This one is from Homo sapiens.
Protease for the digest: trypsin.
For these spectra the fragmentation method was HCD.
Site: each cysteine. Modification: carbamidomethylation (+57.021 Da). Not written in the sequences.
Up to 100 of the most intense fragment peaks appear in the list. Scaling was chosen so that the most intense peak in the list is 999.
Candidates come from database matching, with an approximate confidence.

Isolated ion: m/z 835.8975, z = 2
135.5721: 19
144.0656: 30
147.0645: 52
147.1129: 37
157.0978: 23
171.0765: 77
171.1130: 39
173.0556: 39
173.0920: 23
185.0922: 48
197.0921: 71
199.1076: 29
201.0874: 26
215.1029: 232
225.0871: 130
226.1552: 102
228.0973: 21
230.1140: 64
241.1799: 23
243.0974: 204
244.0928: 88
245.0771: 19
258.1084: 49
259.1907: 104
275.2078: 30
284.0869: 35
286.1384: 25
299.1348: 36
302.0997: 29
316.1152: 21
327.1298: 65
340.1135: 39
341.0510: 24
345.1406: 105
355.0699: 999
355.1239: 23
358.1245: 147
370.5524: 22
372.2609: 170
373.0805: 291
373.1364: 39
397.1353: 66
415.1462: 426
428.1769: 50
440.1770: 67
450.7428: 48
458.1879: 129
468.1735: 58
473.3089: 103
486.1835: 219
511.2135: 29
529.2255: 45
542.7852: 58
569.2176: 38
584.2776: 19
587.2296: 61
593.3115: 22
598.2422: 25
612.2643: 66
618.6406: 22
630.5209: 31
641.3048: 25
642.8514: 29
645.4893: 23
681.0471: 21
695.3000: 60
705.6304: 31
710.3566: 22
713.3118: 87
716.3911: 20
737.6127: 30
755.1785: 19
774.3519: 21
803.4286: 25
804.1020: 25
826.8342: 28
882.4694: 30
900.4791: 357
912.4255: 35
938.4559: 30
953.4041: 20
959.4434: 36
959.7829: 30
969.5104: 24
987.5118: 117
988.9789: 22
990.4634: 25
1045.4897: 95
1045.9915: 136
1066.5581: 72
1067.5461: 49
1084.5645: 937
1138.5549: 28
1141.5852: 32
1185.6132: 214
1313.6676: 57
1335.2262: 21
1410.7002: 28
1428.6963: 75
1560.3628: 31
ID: [Acetyl]-AEDGATPSPSNETPKK, almost certain, 99%
Chemical formula: C69H111N19O29 | Calculated monoisotopic mass: 1669.7795 Da | Matched intensity: 63% | Backbone bonds with an ion: 13 of 15 | From protein: Myristoylated alanine-rich C-kinase substrate (MARCKS, P29966) | Residues: 138-153 | Organism: Homo sapiens | Order not fixed by the main ion series: A1-E2, N11-E12
Fragment ions: 1084.5645 -> y10, 415.1462 -> b4, 900.4791 -> y8, 215.1029 -> a2, 486.1835 -> b5, 1185.6132 -> y11, 243.0974 -> b2, 372.2609 -> y3, 358.1245 -> b3, 225.0871 -> b2-H2O, 458.1879 -> a5, 987.5118 -> y9, 345.1406 -> internal-NET, 473.3089 -> y4, 226.1552 -> internal-PK, 244.0928 -> internal-NE, 1428.6963 -> y14, 1066.5581 -> y10-H2O, 612.2643 -> internal-PSPSNE, 397.1353 -> b4-H2O, 327.1298 -> internal-NET-H2O, 230.1140 -> internal-GAT, 587.2296 -> b6, 542.7852 -> y10++, 468.1735 -> b5-H2O, 1313.6676 -> y13, 428.1769 -> internal-PSNE, 1067.5461 -> y10-NH3, 185.0922 -> internal-PS, 450.7428 -> y8++, 529.2255 -> internal-PSNET, 340.1135 -> b3-H2O, 171.1130 -> internal-TP-CO, 173.0556 -> internal-DG, 373.1364 -> internal-EDGA, 569.2176 -> b6-H2O, 147.1129 -> y1, 299.1348 -> internal-PSN, 284.0869 -> internal-EDG-H2O, 275.2078 -> y2, 882.4694 -> y8-H2O, 199.1076 -> internal-TP, 302.0997 -> internal-EDG, 286.1384 -> internal-TPS, 803.4286 -> y7, 173.0920 -> internal-AT, 157.0978 -> internal-PS-CO, 593.3115 -> y11++, 716.3911 -> y6, 245.0771 -> internal-ED